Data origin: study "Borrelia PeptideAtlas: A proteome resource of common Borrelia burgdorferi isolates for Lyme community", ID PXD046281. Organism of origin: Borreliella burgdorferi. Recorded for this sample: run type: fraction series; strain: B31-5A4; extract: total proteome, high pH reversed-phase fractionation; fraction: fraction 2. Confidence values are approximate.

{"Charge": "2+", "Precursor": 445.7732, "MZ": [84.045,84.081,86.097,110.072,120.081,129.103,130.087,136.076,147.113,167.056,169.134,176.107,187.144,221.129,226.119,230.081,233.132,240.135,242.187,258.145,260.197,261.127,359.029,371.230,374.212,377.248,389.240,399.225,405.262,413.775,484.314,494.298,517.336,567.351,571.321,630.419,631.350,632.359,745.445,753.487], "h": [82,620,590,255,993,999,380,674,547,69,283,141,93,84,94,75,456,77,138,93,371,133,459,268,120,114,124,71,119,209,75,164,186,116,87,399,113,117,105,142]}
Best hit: M[+15.9949]ILKEIK (very high, 99%)
Modifications: oxidation on M1
Molecular formula: C40H75N9O11S
Error: +1.3 ppm
Matched intensity: 58%
Bond coverage: 5 of 6
Ions assigned: 129.10 (y1-H2O) | 84.08 (immonium K-NH3) | 86.10 (immonium L/I) | 147.11 (y1) | 233.13 (a2) | 630.42 (y5) | 130.09 (y1-NH3) | 260.20 (y2) | 371.23 (y3-H2O) | 413.78 (precursor-CH4SO^2+) | 517.34 (y4) | 242.19 (y2-H2O) | 261.13 (b2) | 389.24 (y3) | 374.21 (b3) | 567.35 (b5-CH4SO) | 631.35 (b5) | 84.05 (immonium E-H2O) | 484.31 (int. ILKE)